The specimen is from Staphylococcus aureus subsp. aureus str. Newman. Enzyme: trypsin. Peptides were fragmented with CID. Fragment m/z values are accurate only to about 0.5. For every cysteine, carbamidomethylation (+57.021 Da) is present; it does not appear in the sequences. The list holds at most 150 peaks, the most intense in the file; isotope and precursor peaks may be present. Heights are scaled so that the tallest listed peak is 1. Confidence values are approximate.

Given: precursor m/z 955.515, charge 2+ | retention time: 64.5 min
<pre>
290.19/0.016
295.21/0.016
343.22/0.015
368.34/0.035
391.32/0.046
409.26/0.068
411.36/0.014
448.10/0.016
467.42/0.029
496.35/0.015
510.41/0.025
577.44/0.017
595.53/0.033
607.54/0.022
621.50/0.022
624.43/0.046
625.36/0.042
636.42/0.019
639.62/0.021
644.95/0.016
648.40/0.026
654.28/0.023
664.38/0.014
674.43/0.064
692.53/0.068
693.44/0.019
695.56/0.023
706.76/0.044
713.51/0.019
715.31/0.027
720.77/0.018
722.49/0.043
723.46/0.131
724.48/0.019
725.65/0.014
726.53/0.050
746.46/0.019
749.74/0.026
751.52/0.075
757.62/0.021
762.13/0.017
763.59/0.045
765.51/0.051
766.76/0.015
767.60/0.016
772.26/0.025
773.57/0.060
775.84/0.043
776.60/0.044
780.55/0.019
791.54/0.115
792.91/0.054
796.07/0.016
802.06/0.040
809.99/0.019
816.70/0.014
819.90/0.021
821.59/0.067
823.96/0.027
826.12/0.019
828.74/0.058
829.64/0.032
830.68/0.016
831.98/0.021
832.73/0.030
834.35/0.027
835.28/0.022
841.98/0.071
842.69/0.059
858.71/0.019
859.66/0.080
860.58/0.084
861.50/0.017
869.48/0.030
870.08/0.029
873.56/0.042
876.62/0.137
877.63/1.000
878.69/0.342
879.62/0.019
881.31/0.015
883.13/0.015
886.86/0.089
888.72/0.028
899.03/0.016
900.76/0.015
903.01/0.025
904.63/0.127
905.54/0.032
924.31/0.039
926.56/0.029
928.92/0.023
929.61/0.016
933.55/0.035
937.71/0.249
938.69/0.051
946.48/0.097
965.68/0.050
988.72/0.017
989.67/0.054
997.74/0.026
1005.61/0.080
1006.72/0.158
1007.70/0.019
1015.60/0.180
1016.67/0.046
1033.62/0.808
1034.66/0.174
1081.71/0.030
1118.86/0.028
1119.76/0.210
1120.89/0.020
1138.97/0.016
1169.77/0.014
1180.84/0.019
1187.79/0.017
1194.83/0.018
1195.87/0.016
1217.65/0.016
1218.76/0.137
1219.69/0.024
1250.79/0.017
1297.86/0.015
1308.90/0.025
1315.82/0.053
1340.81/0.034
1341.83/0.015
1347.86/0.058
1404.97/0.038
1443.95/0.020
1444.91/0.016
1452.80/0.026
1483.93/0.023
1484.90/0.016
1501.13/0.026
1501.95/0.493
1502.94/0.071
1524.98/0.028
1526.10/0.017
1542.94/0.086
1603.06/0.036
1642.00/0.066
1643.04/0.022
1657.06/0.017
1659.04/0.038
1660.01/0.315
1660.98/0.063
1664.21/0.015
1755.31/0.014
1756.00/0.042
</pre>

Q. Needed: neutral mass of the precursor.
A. Subtract 1.00728 from the m/z and multiply the result by 2: 1909.015 Da.

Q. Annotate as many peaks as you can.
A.
- 368.34: y3
- 391.32: b4-H2O
- 409.26: b4
- 467.42: y4
- 595.53: y5
- 674.43: b7-H2O
- 692.53: b7
- 693.44: b7+i
- 723.46: y6
- 724.48: y6+i
- 751.52: y14²⁺
- 773.57: b8-H2O
- 791.54: b8
- 802.06: y15²⁺
- 859.66: y8-H2O
- 860.58: y8-NH3
- 861.50: y8-NH3+i
- 876.62: a9
- 877.63: y8
- 878.69: y8+i
- 886.86: y17²⁺
- 904.63: b9
- 905.54: b9+i
- 946.48: prec-H2O²⁺
- 989.67: y9-NH3
- 1005.61: a10
- 1006.72: y9
- 1007.70: y9+i
- 1015.60: b10-H2O
- 1016.67: b10-H2O+i
- 1033.62: b10
- 1034.66: b10+i
- 1119.76: y10
- 1120.89: y10+i
- 1218.76: y11
- 1219.69: y11+i
- 1315.82: b13
- 1347.86: y12
- 1404.97: y13
- 1483.93: y14-H2O
- 1501.95: y14
- 1502.94: y14+i
- 1524.98: b15-H2O
- 1526.10: b15-H2O+i
- 1542.94: b15
- 1603.06: y15
- 1642.00: y16-H2O
- 1660.01: y16
- 1660.98: y16+i
- 1756.00: b17

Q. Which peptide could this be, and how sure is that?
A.
  HIGTPGEVLEPGQQVNVK(+8) - very high